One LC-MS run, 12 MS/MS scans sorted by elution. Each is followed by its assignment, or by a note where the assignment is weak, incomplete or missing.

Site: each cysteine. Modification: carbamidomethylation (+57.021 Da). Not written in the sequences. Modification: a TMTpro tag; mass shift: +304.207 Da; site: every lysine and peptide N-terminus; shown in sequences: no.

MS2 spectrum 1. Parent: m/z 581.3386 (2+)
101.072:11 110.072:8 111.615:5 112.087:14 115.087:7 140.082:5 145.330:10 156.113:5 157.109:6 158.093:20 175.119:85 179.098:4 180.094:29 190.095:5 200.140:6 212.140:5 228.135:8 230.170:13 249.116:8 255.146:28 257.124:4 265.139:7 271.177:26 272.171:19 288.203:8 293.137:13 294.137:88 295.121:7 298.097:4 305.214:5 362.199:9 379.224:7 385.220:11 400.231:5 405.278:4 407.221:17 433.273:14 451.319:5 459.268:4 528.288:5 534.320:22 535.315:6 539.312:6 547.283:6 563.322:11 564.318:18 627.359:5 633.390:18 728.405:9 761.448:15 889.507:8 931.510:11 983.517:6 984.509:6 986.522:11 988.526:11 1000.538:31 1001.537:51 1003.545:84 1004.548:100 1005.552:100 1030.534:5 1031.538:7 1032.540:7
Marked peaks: 101.072 [imm Q], 112.087 [imm R-NH3], 157.109 [y1-H2O], 158.093 [y1-NH3], 175.119 [y1], 255.146 [y2-NH3], 272.171 [y2], 305.214 [tag ion], 400.231 [y3], 405.278 [a1], 433.273 [b1], 528.288 [y4], 534.320 [b2], 627.359 [y5], 633.390 [b3], 728.405 [y6], 761.448 [b4], 889.507 [b5]
Proposed sequence: QTVQQPR via the M+1 peak (0.99)

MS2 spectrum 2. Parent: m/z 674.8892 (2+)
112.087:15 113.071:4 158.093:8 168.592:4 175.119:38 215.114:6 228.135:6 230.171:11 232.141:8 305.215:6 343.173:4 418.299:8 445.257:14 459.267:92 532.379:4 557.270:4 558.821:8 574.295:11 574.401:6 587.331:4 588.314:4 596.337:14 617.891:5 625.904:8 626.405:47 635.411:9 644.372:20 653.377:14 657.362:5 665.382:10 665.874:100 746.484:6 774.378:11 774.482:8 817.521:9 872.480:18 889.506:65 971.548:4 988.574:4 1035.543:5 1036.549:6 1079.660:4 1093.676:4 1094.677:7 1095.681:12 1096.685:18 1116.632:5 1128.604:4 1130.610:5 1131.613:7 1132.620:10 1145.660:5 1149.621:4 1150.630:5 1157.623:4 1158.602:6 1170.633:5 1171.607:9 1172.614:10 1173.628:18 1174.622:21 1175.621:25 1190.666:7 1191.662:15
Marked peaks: 112.087 [imm R-NH3], 158.093 [y1-NH3], 175.119 [y1], 215.114 [y2-NH3], 228.135 [int. VQ], 232.141 [y2], 305.215 [tag ion], 343.173 [y3-NH3], 418.299 [b1], 445.257 [b5++], 459.267 [y4], 557.270 [y5-NH3], 558.821 [b7++], 574.295 [y5], 574.401 [b2], 587.331 [b8++], 665.382 [precursor-H2O++], 665.874 [precursor-NH3++], 746.484 [a4], 774.378 [y7], 774.482 [b4], 872.480 [b5-NH3], 889.506 [b5], 971.548 [b6-NH3], 988.574 [b6], 1116.632 [b7]
Proposed sequence: LRAEDVQGR via the M+1 peak (0.99)

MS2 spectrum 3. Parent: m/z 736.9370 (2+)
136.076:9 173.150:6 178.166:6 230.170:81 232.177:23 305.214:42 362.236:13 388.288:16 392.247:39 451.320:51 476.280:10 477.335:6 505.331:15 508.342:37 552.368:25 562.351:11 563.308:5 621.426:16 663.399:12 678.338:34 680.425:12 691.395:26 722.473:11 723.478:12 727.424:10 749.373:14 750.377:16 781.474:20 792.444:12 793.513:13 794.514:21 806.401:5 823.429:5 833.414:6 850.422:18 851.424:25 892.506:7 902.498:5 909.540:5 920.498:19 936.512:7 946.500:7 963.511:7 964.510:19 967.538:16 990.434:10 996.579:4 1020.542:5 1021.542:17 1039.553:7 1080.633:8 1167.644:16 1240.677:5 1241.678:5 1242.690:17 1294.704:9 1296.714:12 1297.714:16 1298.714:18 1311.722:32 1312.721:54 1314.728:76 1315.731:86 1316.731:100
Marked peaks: 305.214 [tag ion], 392.247 [b1], 451.320 [y1], 477.335 [a2], 505.331 [b2], 552.368 [y2], 562.351 [b3], 663.399 [y3-NH3], 680.425 [y3], 691.395 [b4], 727.424 [precursor-H2O++], 781.474 [y4], 792.444 [b5], 892.506 [y5-H2O], 902.498 [b6-H2O], 920.498 [b6], 967.538 [y6], 1021.542 [b7]
Proposed sequence: SLGETQTK via the M+1 peak (0.99)

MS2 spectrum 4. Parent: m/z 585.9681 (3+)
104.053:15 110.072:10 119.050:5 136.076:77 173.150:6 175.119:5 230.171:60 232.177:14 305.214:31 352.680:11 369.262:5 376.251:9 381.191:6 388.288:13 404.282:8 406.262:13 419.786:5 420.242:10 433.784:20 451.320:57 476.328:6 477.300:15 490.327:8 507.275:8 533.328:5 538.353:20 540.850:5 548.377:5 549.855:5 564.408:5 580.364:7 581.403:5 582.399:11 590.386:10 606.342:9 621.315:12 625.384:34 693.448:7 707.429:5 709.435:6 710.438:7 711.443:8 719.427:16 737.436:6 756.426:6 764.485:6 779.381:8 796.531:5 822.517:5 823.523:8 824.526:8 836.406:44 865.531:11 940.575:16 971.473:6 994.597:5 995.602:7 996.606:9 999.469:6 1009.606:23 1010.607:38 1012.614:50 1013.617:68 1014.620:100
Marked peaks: 104.053 [imm M], 136.076 [imm Y], 305.214 [tag ion], 420.242 [b1], 451.320 [y1], 507.275 [b2], 538.353 [y2], 621.315 [b3], 625.384 [y3], 756.426 [y4], 779.381 [b5], 836.406 [b6], 971.473 [a7], 999.469 [b7]
Proposed sequence: DSNTGGYMSSK via the M+1 peak (0.99)

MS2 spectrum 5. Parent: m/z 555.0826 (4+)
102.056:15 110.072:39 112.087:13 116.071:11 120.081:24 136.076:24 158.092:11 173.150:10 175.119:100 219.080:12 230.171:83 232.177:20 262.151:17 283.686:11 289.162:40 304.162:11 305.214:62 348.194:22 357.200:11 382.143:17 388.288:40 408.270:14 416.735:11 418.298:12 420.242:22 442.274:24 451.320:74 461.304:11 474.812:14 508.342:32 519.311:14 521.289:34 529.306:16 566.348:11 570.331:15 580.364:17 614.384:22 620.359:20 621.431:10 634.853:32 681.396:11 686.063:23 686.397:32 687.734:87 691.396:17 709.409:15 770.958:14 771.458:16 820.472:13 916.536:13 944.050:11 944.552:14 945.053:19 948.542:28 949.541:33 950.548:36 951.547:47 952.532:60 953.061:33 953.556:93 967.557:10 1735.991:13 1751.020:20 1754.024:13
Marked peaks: 102.056 [imm E], 112.087 [imm R-NH3], 158.092 [y1-NH3], 175.119 [y1], 304.162 [y2], 305.214 [tag ion], 474.812 [y5++], 521.289 [b2], 570.331 [b5++], 634.853 [b6++], 691.396 [b7++]
Proposed sequence: TDKGEEIVKER via the M+1 peak (0.85) or anything else (0.15)

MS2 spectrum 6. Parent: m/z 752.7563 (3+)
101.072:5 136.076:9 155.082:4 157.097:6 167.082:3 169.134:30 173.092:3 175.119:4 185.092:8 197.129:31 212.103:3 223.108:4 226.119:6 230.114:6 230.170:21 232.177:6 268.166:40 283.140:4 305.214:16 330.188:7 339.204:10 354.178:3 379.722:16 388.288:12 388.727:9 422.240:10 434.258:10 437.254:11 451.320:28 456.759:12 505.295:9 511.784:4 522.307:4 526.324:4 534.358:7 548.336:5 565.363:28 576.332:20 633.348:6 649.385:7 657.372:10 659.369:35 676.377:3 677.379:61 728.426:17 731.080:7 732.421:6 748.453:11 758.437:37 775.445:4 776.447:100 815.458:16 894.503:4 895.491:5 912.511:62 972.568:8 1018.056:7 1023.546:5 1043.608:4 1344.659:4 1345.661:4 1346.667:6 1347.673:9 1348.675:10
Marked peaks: 101.072 [imm Q], 136.076 [imm Y], 155.082 [int. AT-H2O], 157.097 [int. PS-CO], 167.082 [int. PS-H2O], 169.134 [int. VP-CO], 173.092 [int. AT], 185.092 [int. PS], 197.129 [int. VP], 212.103 [int. TQ-H2O], 226.119 [int. QP], 230.114 [int. TQ], 268.166 [int. PVA], 305.214 [tag ion], 339.204 [int. PVAA], 434.258 [b1], 451.320 [y1], 456.759 [y5++], 505.295 [b2], 511.784 [y6-H2O++], 548.336 [a3], 565.363 [y2], 576.332 [b3], 633.348 [y9-H2O++], 649.385 [a4], 659.369 [b4-H2O], 677.379 [b4], 728.426 [y3], 748.453 [a5], 758.437 [b5-H2O], 776.447 [b5], 815.458 [y4], 894.503 [y5-H2O], 895.491 [y5-NH3], 912.511 [y5], 972.568 [b7], 1023.546 [y6-NH3], 1043.608 [b8]
Proposed sequence: EAATVPVAATQPSYNK via the M+1 peak (0.99)

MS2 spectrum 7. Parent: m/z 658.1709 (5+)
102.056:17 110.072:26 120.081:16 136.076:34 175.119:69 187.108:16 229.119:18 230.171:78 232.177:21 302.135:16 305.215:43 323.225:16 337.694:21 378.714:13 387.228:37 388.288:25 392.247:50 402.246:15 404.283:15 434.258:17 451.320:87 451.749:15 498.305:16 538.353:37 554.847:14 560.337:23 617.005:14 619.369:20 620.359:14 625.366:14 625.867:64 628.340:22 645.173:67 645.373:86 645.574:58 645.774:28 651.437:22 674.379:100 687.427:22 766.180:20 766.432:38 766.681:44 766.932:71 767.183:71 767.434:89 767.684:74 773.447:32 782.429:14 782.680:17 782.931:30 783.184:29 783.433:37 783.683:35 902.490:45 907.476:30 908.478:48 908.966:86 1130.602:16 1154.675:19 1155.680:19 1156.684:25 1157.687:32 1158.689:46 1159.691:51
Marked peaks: 102.056 [imm E], 175.119 [y1], 305.215 [tag ion], 402.246 [y3], 434.258 [b1], 498.305 [b3++], 554.847 [b4++], 619.369 [b5++], 628.340 [y5], 645.173 [precursor-CH4SO^5], 645.373 [precursor-CH4SO^5 iso1], 645.574 [precursor-CH4SO^5 iso2], 645.774 [precursor-CH4SO^5 iso3], 687.427 [y9++]
Proposed sequence: EKEIEM[Oxidation]QREDLLSKPENIR via the M+1 peak (0.80) or EKEIEM[Oxidation]Q[Deamidated]REDLLSKPENIR (0.05) or anything else (0.15)

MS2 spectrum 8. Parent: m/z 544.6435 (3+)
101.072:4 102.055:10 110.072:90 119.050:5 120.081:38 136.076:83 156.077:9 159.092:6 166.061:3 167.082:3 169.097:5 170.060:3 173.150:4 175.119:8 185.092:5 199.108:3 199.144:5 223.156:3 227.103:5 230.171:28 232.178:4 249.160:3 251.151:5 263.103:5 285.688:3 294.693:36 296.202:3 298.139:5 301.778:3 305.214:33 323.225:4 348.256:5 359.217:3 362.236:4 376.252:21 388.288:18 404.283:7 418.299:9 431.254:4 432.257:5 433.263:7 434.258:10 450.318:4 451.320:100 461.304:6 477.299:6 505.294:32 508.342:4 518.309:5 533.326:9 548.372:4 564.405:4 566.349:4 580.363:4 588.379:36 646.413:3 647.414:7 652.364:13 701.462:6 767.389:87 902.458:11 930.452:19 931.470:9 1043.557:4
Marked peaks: 102.055 [imm E], 110.072 [imm H], 120.081 [imm F], 136.076 [imm Y], 223.156 [int. LH-CO], 251.151 [int. LH], 263.103 [int. FD], 294.693 [y2++], 305.214 [tag ion], 348.256 [a1], 376.252 [b1], 451.320 [y1], 477.299 [a2], 505.294 [b2], 588.379 [y2], 652.364 [b3], 701.462 [y3], 767.389 [b4], 902.458 [a5], 930.452 [b5]
Proposed sequence: AEFDYLHK via the M+1 peak (0.99)

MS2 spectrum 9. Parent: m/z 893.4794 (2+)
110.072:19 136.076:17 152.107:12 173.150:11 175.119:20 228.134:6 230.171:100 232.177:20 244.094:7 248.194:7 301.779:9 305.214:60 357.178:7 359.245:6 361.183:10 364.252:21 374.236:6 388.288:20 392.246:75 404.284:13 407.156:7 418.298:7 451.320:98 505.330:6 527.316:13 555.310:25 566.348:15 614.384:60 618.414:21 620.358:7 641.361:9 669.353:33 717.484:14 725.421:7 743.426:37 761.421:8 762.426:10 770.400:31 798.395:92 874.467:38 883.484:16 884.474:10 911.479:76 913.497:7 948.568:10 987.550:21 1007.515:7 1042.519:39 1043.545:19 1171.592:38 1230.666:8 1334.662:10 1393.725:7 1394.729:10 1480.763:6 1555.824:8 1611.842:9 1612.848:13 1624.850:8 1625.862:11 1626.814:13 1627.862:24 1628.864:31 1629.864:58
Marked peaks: 136.076 [imm Y], 244.094 [int. NE], 305.214 [tag ion], 357.178 [int. NEL], 364.252 [a1], 392.246 [b1], 407.156 [int. YNE], 451.320 [y1], 527.316 [a2], 555.310 [b2], 614.384 [y2], 641.361 [a3], 669.353 [b3], 725.421 [y3-H2O], 743.426 [y3], 770.400 [a4], 798.395 [b4], 874.467 [y4], 883.484 [a5], 911.479 [b5], 987.550 [y5], 1042.519 [b6]
Proposed sequence: SYNELMEYK via the M+1 peak (0.99)

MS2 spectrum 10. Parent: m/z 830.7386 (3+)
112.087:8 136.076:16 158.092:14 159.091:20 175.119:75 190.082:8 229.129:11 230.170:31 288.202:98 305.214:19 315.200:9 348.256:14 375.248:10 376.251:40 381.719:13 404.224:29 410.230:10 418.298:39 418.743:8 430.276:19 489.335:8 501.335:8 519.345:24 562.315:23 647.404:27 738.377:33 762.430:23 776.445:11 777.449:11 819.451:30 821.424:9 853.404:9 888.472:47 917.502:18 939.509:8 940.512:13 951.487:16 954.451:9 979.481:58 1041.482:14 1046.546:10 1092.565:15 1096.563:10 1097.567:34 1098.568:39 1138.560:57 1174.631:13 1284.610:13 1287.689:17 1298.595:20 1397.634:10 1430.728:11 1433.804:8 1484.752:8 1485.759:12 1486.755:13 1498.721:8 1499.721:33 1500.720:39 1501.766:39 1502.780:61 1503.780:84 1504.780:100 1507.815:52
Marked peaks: 112.087 [imm R-NH3], 158.092 [y1-NH3], 175.119 [y1], 288.202 [y2], 305.214 [tag ion], 418.298 [b1], 501.335 [b2-H2O], 519.345 [b2], 647.404 [b3], 738.377 [y6], 762.430 [b4], 819.451 [b5], 853.404 [y7], 951.487 [a6], 954.451 [y8], 979.481 [b6], 1041.482 [y9], 1092.565 [b7], 1397.634 [y12]
Proposed sequence: LTQDGCIVCPSTDSTFDLR via the M+1 peak (0.99)

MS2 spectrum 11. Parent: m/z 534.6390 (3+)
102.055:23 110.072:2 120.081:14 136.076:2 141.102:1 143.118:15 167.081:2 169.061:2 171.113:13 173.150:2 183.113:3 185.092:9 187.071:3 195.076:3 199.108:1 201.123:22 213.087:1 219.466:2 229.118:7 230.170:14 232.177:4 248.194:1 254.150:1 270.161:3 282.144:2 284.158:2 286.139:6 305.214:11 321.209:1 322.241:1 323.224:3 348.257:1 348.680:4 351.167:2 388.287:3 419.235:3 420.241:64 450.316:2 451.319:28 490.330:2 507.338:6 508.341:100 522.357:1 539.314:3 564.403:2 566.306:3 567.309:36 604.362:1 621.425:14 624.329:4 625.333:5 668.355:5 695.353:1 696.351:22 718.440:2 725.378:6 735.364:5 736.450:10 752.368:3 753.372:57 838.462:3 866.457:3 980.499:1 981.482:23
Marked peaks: 102.055 [imm E], 120.081 [imm F], 143.118 [int. GL-CO], 169.061 [int. EG-H2O], 171.113 [int. GL], 187.071 [int. EG], 201.123 [int. LD-CO], 229.118 [int. LD], 286.139 [int. GLD], 305.214 [tag ion], 420.241 [b1], 451.319 [y1], 490.330 [y2-H2O], 508.341 [y2], 539.314 [a2], 567.309 [b2], 621.425 [y3], 668.355 [a3], 696.351 [b3], 718.440 [y4-H2O], 725.378 [a4], 735.364 [b4-H2O], 736.450 [y4], 753.372 [b4], 838.462 [a5], 866.457 [b5], 981.482 [b6]
Proposed sequence: N[Deamidated]FEGLDLGK (0.99)

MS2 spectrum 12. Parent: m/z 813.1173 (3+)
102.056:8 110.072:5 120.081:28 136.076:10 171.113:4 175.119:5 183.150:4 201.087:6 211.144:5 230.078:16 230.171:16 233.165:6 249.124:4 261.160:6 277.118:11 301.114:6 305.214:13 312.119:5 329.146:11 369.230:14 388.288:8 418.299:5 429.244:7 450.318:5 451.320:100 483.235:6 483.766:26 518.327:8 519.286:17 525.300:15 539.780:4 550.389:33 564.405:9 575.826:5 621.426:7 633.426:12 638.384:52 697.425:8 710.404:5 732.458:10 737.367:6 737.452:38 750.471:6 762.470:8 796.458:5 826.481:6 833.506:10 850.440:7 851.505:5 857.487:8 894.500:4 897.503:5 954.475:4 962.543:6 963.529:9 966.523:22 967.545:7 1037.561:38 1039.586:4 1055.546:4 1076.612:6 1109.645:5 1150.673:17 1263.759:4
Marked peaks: 102.056 [imm E], 120.081 [imm F], 136.076 [imm Y], 201.087 [int. EA], 230.078 [int. ND], 233.165 [int. IF-CO], 249.124 [int. FE-CO], 261.160 [int. IF], 277.118 [int. FE], 301.114 [int. NDA], 305.214 [tag ion], 329.146 [int. VND], 451.320 [y1], 525.300 [b2], 550.389 [y2], 633.426 [y3-CH4SO], 638.384 [b3], 697.425 [y3], 737.452 [b4], 762.470 [y4-CH4SO], 833.506 [y5-CH4SO], 897.503 [y5], 962.543 [y6-CH4SO], 966.523 [b6], 1037.561 [b7]
Proposed sequence: GYLVNDAIIFEAEM[Oxidation]VK via the M+1 peak (0.99)

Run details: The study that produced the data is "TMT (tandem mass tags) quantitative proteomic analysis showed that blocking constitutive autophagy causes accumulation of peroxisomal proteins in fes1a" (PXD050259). The sample was sourced from Arabidopsis thaliana. Experimental condition: material: seedlings; medium: MS solid medium. Cleaved with trypsin. The instrument in this experiment was Q Exactive HF; ions were fragmented by HCD.